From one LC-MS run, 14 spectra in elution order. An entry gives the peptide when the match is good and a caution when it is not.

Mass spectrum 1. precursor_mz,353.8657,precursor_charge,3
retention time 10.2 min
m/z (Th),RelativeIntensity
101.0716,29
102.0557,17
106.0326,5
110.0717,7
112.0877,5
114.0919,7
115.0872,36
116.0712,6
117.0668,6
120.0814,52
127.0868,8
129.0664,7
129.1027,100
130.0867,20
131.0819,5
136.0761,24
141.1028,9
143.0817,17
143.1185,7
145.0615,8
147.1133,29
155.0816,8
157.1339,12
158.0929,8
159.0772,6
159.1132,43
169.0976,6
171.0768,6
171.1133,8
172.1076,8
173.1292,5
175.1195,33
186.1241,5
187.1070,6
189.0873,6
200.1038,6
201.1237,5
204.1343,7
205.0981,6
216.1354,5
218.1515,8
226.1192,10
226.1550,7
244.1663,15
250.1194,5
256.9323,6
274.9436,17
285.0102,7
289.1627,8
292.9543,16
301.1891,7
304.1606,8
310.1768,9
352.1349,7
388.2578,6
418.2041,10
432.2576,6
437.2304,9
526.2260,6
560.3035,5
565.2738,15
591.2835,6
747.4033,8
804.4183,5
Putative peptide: [Carbamidomethyl]-AALGSGSSKPK - 40%; else AALGSGSSK[Carbamidomethyl]PK - 30%; else something else - 30%
These differ only in where the modification sits.
Observed mass: 1058.575 Da
Matched peaks for the first candidate: 101.0716 -> a1 | 129.0664 -> b1 | 129.1027 -> y1-H2O | 130.0867 -> y1-NH3 | 147.1133 -> y1 | 172.1076 -> a2 | 200.1038 -> b2 | 226.1550 -> y2-H2O | 244.1663 -> y2 | 747.4033 -> y8

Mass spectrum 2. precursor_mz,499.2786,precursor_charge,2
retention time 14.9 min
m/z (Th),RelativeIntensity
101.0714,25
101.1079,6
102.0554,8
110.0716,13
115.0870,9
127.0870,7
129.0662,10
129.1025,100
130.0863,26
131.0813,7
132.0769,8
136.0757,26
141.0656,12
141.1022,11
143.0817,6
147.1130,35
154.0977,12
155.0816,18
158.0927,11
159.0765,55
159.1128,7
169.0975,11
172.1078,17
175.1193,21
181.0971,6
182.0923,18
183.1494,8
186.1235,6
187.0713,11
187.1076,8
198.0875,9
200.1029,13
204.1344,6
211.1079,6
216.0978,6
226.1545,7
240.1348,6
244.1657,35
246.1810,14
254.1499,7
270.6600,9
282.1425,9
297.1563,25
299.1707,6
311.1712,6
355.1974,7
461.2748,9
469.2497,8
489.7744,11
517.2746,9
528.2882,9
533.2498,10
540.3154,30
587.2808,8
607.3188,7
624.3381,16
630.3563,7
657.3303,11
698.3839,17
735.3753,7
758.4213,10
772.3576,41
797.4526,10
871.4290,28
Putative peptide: QAVGTPAQPK at M+1 - 99%
PTMs: none
Calculated mass: 995.5400 Da
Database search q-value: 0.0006
Observed mass: 996.543 Da (M+1 peak)
Matched peaks: 101.0714 -> a1 | 101.1079 -> imm K | 129.1025 -> y1-H2O | 130.0863 -> y1-NH3 | 147.1130 -> y1 | 172.1078 -> a2 | 182.0923 -> b2-H2O | 200.1029 -> b2 | 226.1545 -> y2-H2O | 244.1657 -> y2 | 270.6600 -> y5++ | 282.1425 -> b3-NH3 | 297.1563 -> int(PAQ) | 299.1707 -> b3 | 355.1974 -> y3-NH3 | 489.7744 -> p-H2O++ | 540.3154 -> y5 | 607.3188 -> b7-H2O | 624.3381 -> y6-NH3 | 698.3839 -> y7 | 735.3753 -> b8-H2O | 797.4526 -> y8

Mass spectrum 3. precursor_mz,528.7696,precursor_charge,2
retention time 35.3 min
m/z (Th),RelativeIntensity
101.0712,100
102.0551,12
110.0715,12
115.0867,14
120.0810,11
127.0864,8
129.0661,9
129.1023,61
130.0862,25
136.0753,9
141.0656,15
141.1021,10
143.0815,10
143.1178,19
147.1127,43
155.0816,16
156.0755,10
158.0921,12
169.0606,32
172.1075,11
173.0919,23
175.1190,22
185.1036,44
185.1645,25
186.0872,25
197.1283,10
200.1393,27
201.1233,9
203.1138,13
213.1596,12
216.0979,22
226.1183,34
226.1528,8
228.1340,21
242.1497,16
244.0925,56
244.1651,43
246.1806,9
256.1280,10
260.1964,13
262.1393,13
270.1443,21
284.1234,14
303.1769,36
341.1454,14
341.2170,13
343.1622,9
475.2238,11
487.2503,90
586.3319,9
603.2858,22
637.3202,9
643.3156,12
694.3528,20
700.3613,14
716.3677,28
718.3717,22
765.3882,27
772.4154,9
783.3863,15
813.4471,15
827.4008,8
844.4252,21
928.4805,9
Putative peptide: [Carbamidomethyl]-ADLNVPQDK - 85%; else something else - 15%
PTMs: carbamidomethylation on the N-terminus
Calculated mass: 1055.5247 Da
Precursor mass error: -0.1 ppm
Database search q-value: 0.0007
Observed mass: 1055.525 Da
Matched peaks: 101.0712 -> a1 | 129.0661 -> b1 | 129.1023 -> y1-H2O | 130.0862 -> y1-NH3 | 147.1127 -> y1 | 216.0979 -> a2 | 244.0925 -> b2 | 262.1393 -> y2 | 341.1454 -> int(PQD) | 343.1622 -> int(DLN) | 487.2503 -> y4 | 700.3613 -> y6 | 813.4471 -> y7 | 928.4805 -> y8

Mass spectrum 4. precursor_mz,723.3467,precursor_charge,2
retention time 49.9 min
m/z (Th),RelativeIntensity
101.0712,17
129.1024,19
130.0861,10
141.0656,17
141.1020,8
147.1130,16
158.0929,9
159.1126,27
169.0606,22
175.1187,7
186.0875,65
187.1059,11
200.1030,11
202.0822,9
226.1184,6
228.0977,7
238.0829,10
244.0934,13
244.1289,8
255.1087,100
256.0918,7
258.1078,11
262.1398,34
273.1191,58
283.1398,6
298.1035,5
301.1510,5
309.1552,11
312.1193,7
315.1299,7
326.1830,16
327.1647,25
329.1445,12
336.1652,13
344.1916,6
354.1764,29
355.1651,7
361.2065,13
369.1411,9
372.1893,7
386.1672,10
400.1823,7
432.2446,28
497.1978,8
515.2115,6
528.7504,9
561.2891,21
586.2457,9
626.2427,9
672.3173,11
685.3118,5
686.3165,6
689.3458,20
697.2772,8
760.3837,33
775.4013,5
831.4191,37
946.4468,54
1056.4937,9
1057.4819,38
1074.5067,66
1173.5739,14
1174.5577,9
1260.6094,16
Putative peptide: ANSVQDAAQEAVDK - 99%
PTMs: none
Calculated mass: 1444.6794 Da
Precursor mass error: -0.4 ppm
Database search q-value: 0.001
Observed mass: 1444.679 Da
Matched peaks: 101.0712 -> imm Q | 129.1024 -> y1-H2O | 130.0861 -> y1-NH3 | 147.1130 -> y1 | 158.0929 -> a2 | 159.1126 -> int(SV-CO) | 169.0606 -> b2-NH3 | 186.0875 -> b2 | 187.1059 -> int(SV) | 200.1030 -> int(AQ) | 202.0822 -> int(NS) | 244.0934 -> int(QD) | 244.1289 -> y2-H2O | 255.1087 -> b3-H2O | 256.0918 -> b3-NH3 | 258.1078 -> int(QE) | 262.1398 -> y2 | 273.1191 -> b3 | 283.1398 -> int(NSV-H2O) | 301.1510 -> int(NSV) | 315.1299 -> int(QDA) | 329.1445 -> int(AQE) | 344.1916 -> a4 | 354.1764 -> b4-H2O | 355.1651 -> b4-NH3 | 361.2065 -> y3 | 372.1893 -> b4 | 386.1672 -> int(QDAA) | 400.1823 -> int(AAQE) | 432.2446 -> y4 | 528.7504 -> y10-H2O++ | 561.2891 -> y5 | 672.3173 -> y6-NH3 | 686.3165 -> b7 | 689.3458 -> y6 | 760.3837 -> y7 | 831.4191 -> y8 | 946.4468 -> y9 | 1056.4937 -> y10-H2O | 1057.4819 -> y10-NH3 | 1074.5067 -> y10 | 1173.5739 -> y11 | 1260.6094 -> y12

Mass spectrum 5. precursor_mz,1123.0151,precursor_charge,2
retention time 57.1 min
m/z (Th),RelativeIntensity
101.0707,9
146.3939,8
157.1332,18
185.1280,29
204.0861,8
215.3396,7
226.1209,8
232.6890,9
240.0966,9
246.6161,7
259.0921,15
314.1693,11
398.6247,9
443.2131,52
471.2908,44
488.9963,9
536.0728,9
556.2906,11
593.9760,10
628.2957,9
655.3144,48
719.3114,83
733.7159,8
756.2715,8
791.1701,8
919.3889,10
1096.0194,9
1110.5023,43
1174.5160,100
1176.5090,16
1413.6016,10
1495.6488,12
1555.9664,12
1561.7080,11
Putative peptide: AIEEIQEQQPSAAEPGGEM[Oxidation]GR at M+2 - 70%; else AIEEIQEQQPSAAEP[Oxidation]GGEMGR at M+2 - 15%; else something else - 15%
These differ only in where the modification sits.
Observed mass: 2244.016 Da (M+2 peak)
Matched peaks for the first candidate: 101.0707 -> imm Q | 157.1332 -> a2 | 185.1280 -> b2 | 259.0921 -> int(EE) | 314.1693 -> b3 | 443.2131 -> b4 | 556.2906 -> b5 | 655.3144 -> y7-CH4SO | 719.3114 -> y7 | 919.3889 -> y9 | 1174.5160 -> y12 | 1413.6016 -> y14-NH3

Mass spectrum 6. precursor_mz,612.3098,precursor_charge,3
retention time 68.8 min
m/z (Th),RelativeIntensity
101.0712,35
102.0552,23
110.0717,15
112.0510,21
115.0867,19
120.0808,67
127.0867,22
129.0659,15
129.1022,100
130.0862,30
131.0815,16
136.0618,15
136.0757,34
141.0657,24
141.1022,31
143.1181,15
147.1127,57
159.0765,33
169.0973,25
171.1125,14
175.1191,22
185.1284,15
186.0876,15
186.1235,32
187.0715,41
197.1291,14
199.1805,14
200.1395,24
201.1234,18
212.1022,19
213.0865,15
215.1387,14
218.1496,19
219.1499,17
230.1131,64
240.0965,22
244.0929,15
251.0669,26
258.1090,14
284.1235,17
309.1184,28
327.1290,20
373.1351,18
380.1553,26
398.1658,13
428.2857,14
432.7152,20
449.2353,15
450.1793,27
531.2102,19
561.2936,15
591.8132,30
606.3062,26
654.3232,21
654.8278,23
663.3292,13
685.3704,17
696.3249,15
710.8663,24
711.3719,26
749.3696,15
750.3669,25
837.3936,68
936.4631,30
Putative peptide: QGASALADK[Carbamidomethyl]VSSDVSGSAK - 75%; else QGASALAD[Carbamidomethyl]KVSSDVSGSAK - 15%
These differ only in where the modification sits.
Observed mass: 1833.908 Da
Matched peaks for the first candidate: 101.0712 -> a1 | 129.1022 -> y1-H2O | 130.0862 -> y1-NH3 | 147.1127 -> y1 | 186.0876 -> b2 | 200.1395 -> y2-H2O | 201.1234 -> y2-NH3 | 212.1022 -> int(ASA-H2O) | 218.1496 -> y2 | 230.1131 -> int(ASA) | 240.0965 -> b3-NH3 | 327.1290 -> b4-NH3 | 398.1658 -> b5-NH3 | 449.2353 -> y5 | 561.2936 -> y11++ | 606.3062 -> p-H2O+++ | 654.3232 -> y13++ | 654.8278 -> y13++ isotope | 663.3292 -> y7 | 696.3249 -> b8-H2O | 710.8663 -> y14++ | 711.3719 -> y14++ isotope | 750.3669 -> y8 | 837.3936 -> y9 | 936.4631 -> y10

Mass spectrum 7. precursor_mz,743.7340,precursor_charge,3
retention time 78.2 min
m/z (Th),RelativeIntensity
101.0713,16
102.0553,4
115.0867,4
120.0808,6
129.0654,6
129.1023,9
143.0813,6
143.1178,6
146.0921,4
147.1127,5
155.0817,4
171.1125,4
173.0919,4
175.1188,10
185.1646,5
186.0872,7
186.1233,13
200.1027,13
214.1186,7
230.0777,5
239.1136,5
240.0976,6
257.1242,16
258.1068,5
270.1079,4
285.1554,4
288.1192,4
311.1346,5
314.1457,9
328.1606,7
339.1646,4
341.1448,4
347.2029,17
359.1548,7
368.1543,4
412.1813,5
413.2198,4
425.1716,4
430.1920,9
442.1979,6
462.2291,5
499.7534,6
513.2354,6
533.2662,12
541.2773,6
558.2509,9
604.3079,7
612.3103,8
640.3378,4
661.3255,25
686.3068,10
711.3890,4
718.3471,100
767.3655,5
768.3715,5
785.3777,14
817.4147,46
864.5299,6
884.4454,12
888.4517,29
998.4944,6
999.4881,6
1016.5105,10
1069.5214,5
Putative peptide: AAAAEAVDLKAALEAATAERQR at M+3 - 40%; else something else - 60%
Observed mass: 2228.180 Da (M+3 peak)
Matched peaks: 101.0713 -> imm Q | 102.0553 -> imm E | 115.0867 -> a2 | 143.0813 -> b2 | 175.1188 -> y1 | 186.1233 -> a3 | 214.1186 -> b3 | 285.1554 -> b4

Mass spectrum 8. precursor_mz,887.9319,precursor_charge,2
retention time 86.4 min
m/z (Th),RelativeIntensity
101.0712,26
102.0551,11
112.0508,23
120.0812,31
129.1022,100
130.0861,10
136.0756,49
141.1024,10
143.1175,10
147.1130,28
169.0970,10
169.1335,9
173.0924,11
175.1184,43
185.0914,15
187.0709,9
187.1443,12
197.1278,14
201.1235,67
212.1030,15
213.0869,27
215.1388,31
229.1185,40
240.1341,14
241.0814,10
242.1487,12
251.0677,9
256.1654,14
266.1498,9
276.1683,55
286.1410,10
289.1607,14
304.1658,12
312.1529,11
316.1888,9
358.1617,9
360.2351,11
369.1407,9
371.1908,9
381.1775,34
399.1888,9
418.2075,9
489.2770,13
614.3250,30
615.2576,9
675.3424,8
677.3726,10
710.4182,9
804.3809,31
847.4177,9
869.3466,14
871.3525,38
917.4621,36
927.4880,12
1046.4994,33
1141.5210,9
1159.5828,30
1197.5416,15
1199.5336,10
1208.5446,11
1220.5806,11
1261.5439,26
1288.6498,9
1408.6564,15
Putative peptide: DIEEQLELEADEGKR at M+1 - 99%
PTMs: none
Calculated mass: 1772.8428 Da
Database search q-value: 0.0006
Observed mass: 1773.849 Da (M+1 peak)
Matched peaks: 101.0712 -> imm Q | 102.0551 -> imm E | 175.1184 -> y1 | 201.1235 -> a2 | 229.1185 -> b2 | 358.1617 -> b3 | 360.2351 -> y3 | 371.1908 -> int(EQL) | 489.2770 -> y4 | 615.2576 -> b5 | 675.3424 -> y6 | 804.3809 -> y7 | 917.4621 -> y8 | 1046.4994 -> y9 | 1159.5828 -> y10

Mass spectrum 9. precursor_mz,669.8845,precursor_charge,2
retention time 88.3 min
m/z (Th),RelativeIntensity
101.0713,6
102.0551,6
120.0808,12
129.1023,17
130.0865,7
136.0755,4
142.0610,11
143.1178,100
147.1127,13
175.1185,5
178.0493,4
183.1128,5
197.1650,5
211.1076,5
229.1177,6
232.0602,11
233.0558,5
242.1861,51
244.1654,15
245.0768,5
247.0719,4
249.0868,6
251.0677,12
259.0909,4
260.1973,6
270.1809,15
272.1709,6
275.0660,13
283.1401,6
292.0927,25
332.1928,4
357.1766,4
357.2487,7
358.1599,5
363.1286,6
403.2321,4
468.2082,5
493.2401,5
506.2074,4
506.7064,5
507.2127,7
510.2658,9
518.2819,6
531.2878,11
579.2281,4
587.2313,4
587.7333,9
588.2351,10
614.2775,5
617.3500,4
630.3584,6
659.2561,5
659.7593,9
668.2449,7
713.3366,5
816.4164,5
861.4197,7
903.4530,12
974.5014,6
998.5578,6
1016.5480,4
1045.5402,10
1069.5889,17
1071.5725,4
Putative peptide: [Carbamidomethyl]-IVAGEENLVLPK - 35%; else something else - 65%
Observed mass: 1337.754 Da
Matched peaks: 102.0551 -> imm E | 129.1023 -> y1-H2O | 130.0865 -> y1-NH3 | 143.1178 -> a1 | 147.1127 -> y1 | 242.1861 -> a2 | 244.1654 -> y2 | 270.1809 -> b2 | 357.1766 -> int(ENL) | 357.2487 -> y3 | 998.5578 -> y9 | 1069.5889 -> y10

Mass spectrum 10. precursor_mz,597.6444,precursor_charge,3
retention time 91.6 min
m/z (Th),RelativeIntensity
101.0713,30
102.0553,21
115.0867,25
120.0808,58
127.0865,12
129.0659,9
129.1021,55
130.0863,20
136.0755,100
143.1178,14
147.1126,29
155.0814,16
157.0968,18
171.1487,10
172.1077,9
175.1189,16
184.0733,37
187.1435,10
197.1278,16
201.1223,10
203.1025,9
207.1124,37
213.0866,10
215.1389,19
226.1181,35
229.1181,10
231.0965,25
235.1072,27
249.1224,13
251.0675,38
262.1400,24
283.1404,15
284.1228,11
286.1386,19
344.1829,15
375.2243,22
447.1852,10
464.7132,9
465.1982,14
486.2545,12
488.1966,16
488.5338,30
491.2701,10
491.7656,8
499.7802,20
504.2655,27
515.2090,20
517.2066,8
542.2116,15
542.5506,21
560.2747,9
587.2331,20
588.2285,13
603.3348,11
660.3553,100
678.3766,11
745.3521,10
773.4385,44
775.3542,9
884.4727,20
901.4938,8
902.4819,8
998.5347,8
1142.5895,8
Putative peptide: YATEIASGPQLGVELDK - 99%
PTMs: none
Calculated mass: 1789.9098 Da
Precursor mass error: +0.9 ppm
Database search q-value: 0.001
Observed mass: 1789.911 Da
Matched peaks: 101.0713 -> imm Q | 102.0553 -> imm E | 127.0865 -> int(GP-CO) | 129.1021 -> y1-H2O | 130.0863 -> y1-NH3 | 136.0755 -> imm Y | 147.1126 -> y1 | 155.0814 -> int(GP) | 157.0968 -> int(GV) | 201.1223 -> int(VE-CO) | 203.1025 -> int(TE-CO) | 207.1124 -> a2 | 213.0866 -> int(TE-H2O) | 226.1181 -> int(PQ) | 229.1181 -> int(VE) | 231.0965 -> int(TE) | 235.1072 -> b2 | 262.1400 -> y2 | 283.1404 -> int(GPQ) | 286.1386 -> int(GVE) | 344.1829 -> int(TEI) | 375.2243 -> y3 | 447.1852 -> b4-H2O | 465.1982 -> b4 | 486.2545 -> y4-H2O | 491.2701 -> y9-NH3++ | 499.7802 -> y9++ | 504.2655 -> y4 | 560.2747 -> b5-H2O | 603.3348 -> y5 | 660.3553 -> y6 | 773.4385 -> y7 | 775.3542 -> b8-H2O | 884.4727 -> y8-NH3 | 901.4938 -> y8 | 1142.5895 -> y11

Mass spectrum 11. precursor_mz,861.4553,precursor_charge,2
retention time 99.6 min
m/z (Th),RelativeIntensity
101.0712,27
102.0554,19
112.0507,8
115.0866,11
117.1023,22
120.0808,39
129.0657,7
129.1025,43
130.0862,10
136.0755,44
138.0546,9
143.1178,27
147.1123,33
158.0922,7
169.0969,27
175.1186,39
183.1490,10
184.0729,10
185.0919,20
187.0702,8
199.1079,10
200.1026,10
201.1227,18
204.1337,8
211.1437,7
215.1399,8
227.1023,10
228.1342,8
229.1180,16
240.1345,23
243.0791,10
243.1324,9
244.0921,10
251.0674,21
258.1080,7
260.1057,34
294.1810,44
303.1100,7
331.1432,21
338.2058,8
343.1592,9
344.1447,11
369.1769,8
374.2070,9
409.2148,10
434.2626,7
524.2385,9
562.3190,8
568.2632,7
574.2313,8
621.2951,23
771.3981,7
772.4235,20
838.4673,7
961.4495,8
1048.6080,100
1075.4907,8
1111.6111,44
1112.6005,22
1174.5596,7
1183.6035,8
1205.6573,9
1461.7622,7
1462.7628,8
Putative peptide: VC[Carbamidomethyl]AADGVPLYLQSSLK at M+1 - 99%
PTMs: carbamidomethylation on C2
Calculated mass: 1719.8866 Da
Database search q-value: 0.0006
Observed mass: 1720.896 Da (M+1 peak)
Matched peaks: 101.0712 -> imm Q | 129.1025 -> y1-H2O | 130.0862 -> y1-NH3 | 136.0755 -> imm Y | 147.1123 -> y1 | 244.0921 -> int(ADG) | 258.1080 -> int(AAD) | 260.1057 -> b2 | 303.1100 -> int(C[Carbamidomethyl]AA) | 331.1432 -> b3 | 343.1592 -> int(ADGV) | 369.1769 -> int(DGVP) | 374.2070 -> int(PLY) | 434.2626 -> y4 | 562.3190 -> y5 | 574.2313 -> b6 | 838.4673 -> y7 | 1048.6080 -> y9

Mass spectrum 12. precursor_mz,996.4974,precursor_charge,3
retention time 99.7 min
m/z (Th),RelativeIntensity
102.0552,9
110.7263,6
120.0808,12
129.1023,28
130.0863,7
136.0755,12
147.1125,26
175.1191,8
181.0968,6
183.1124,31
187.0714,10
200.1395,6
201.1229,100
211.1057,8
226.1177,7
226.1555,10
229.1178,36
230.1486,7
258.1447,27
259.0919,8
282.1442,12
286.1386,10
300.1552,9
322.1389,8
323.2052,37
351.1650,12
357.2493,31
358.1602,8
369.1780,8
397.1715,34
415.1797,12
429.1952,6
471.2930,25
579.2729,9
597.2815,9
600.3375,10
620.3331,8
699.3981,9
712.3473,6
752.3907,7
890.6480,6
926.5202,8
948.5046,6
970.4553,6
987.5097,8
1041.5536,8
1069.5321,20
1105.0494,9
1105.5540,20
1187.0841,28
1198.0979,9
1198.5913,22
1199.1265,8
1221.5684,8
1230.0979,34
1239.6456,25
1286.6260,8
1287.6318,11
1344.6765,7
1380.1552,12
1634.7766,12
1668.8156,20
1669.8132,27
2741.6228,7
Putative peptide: EVADLSYAM[Oxidation]PPKPTSGSPTDQVVENPLK at M+1 - 95%
PTMs: oxidation on M9
Calculated mass: 2985.4641 Da
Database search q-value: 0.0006
Observed mass: 2986.470 Da (M+1 peak)
Matched peaks: 102.0552 -> a1 | 129.1023 -> y1-H2O | 130.0863 -> y1-NH3 | 136.0755 -> imm Y | 147.1125 -> y1 | 187.0714 -> int(AD) | 201.1229 -> a2 | 211.1057 -> b2-H2O | 226.1555 -> int(PK) | 229.1178 -> b2 | 282.1442 -> b3-H2O | 286.1386 -> int(VAD) | 300.1552 -> b3 | 322.1389 -> int(SYA) | 323.2052 -> int(PPK) | 357.2493 -> y3 | 397.1715 -> b4-H2O | 415.1797 -> b4 | 471.2930 -> y4 | 597.2815 -> b6-H2O | 600.3375 -> y5 | 620.3331 -> y11++ | 699.3981 -> y6 | 926.5202 -> y8 | 987.5097 -> y19-NH3++ | 1041.5536 -> y9 | 1069.5321 -> y20++ | 1105.0494 -> y21++ | 1105.5540 -> y21++ isotope | 1198.0979 -> y23-CH4SO++ | 1198.5913 -> y23-CH4SO++ isotope | 1221.5684 -> y23-NH3++ | 1230.0979 -> y23++ | 1239.6456 -> y11 | 1286.6260 -> y24++ | 1668.8156 -> y16 | 1669.8132 -> y16 isotope

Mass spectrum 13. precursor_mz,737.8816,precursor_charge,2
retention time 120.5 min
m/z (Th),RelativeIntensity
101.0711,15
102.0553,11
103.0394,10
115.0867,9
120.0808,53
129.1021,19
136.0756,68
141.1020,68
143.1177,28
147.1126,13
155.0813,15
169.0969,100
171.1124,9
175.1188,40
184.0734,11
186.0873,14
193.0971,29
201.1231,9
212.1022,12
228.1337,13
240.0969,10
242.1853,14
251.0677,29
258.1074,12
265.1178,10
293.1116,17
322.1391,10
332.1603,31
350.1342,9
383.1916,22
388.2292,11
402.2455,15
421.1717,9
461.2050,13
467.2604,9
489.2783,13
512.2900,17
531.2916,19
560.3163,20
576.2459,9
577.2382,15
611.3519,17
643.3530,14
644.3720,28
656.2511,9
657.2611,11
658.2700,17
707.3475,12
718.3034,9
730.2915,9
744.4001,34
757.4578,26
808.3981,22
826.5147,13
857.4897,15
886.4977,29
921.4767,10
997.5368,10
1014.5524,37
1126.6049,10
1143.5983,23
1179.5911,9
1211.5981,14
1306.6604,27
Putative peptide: [Delta:H(2)C(2)]-AAYEQELLENLR - 85%; else something else - 15%
PTMs: an acetaldehyde adduct on the N-terminus
Calculated mass: 1473.7464 Da
Precursor mass error: +1.6 ppm
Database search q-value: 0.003
Observed mass: 1473.749 Da
Matched peaks: 101.0711 -> imm Q | 102.0553 -> imm E | 136.0756 -> imm Y | 141.1020 -> a2 | 169.0969 -> b2 | 175.1188 -> y1 | 228.1337 -> int(NL) | 240.0969 -> int(EQ-H2O) | 258.1074 -> int(EQ) | 265.1178 -> int(YE-CO) | 293.1116 -> int(YE) | 332.1603 -> b3 | 402.2455 -> y3 | 421.1717 -> int(YEQ) | 461.2050 -> b4 | 531.2916 -> y4 | 644.3720 -> y5 | 718.3034 -> b6 | 757.4578 -> y6 | 886.4977 -> y7 | 997.5368 -> y8-NH3 | 1014.5524 -> y8 | 1143.5983 -> y9 | 1306.6604 -> y10

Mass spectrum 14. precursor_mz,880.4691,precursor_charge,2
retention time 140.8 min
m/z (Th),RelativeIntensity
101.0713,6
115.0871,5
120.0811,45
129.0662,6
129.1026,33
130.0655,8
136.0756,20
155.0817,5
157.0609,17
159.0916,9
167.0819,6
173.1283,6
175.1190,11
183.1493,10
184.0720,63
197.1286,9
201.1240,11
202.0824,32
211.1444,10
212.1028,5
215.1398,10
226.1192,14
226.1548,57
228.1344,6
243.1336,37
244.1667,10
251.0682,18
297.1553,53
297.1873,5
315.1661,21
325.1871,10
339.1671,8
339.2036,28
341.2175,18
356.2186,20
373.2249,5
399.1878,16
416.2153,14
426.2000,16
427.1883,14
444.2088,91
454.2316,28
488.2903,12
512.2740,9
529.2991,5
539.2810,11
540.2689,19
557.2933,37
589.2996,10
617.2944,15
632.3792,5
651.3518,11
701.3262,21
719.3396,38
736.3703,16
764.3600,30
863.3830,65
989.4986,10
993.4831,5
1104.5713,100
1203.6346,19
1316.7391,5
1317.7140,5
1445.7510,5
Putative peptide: [Carbamidomethyl]-GSLELVPLQDYFPKP - 50%; else something else - 50%
Observed mass: 1758.924 Da
Matched peaks: 101.0713 -> imm Q | 120.0811 -> imm F | 136.0756 -> imm Y | 173.1283 -> int(SL-CO) | 183.1493 -> int(PL-CO) | 184.0720 -> b2-H2O | 197.1286 -> int(VP) | 201.1240 -> int(SL) | 202.0824 -> b2 | 211.1444 -> int(PL) | 215.1398 -> int(LE-CO) | 226.1548 -> y2-H2O | 243.1336 -> int(LE) | 244.1667 -> y2 | 297.1553 -> b3-H2O | 315.1661 -> b3 | 339.2036 -> int(PLQ) | 341.2175 -> y3 | 356.2186 -> int(LEL) | 373.2249 -> int(FPK) | 416.2153 -> a4 | 426.2000 -> b4-H2O | 444.2088 -> b4 | 454.2316 -> int(PLQD) | 488.2903 -> y4 | 529.2991 -> a5 | 539.2810 -> b5-H2O | 557.2933 -> b5 | 617.2944 -> int(PLQDY) | 651.3518 -> y5 | 764.3600 -> int(PLQDYF) | 989.4986 -> y8-H2O | 1104.5713 -> y9 | 1203.6346 -> y10 | 1316.7391 -> y11 | 1445.7510 -> y12

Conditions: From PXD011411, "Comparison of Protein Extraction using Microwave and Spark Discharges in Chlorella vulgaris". Organism: Chlorella vulgaris. Conditions of this sample: material: whole cells; treatment: spark discharge; extract: pellet; time: directly processed. The digestion used trypsin. How were the spectra acquired? On Q Exactive, using HCD.